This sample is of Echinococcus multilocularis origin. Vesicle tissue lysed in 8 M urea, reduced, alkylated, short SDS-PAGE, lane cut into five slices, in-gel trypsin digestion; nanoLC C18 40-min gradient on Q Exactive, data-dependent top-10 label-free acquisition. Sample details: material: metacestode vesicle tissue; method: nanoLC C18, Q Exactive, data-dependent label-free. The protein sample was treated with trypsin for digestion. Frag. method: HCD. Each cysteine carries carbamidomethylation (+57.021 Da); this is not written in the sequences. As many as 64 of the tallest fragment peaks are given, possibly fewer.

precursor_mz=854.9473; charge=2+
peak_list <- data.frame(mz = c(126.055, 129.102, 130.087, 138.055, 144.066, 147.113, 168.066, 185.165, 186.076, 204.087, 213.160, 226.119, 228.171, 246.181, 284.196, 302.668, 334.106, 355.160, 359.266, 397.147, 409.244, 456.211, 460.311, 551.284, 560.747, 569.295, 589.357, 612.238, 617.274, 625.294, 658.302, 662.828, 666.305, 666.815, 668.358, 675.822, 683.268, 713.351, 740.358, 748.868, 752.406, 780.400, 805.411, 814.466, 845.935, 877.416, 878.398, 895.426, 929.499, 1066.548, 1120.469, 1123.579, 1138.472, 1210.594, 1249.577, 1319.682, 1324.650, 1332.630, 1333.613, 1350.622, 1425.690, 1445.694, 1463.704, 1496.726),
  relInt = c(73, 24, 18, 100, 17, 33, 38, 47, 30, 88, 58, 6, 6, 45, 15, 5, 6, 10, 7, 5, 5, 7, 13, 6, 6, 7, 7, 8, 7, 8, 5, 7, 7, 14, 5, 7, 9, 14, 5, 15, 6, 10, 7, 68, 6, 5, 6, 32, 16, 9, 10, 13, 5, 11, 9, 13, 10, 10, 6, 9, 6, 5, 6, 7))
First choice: VLATNSGHDPQETIVK [99%]
Monoisotopic mass: 1707.8792 Da
Error: +0.5 ppm
Intensity explained: 60%
Bonds covered: 14 of 15
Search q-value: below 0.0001
Protein match: T complex protein 1 subunit zeta (EmuJ_000140900, A0A077RCZ4)
Residues: 459-474
Species: Echinococcus multilocularis
Order not shown by the fragments: P10-Q11
Annotated peaks: y1 at 147.113 | y2 at 246.181 | y3 at 359.266 | y4 at 460.311 | y5 at 589.357 | y7 at 814.466 | y8 at 929.499 | y9 at 1066.548 | y10 at 1123.579 | y11 at 1210.594 | y12 at 1324.650 | y12^2 at 662.828 | y13 at 1425.690 | y13^2 at 713.351 | y14 at 1496.726 | y14^2 at 748.868 | y15^2 at 805.411 | b2 at 213.160 | b3 at 284.196 | b8 at 780.400 | b9 at 895.426 | b12 at 1249.577 | b12^2 at 625.294 | b13 at 1350.622 | b13^2 at 675.822 | b14 at 1463.704 | y1-H2O at 129.102 | y1-NH3 at 130.087 | y2-H2O at 228.171 | y14-NH3^2 at 740.358 | b6-NH3 at 569.295 | b9-H2O at 877.416 | b9-NH3 at 878.398 | b13-H2O at 1332.630 | b13-NH3 at 1333.613 | b13-H2O^2 at 666.815 | b14-H2O at 1445.694 | a2 at 185.165 | a8 at 752.406 | parent-H2O^2 at 845.935 | internal PQ at 226.119 | internal PQE at 355.160 | internal SGHD at 397.147 | internal PQET at 456.211 | internal PQETIV at 668.358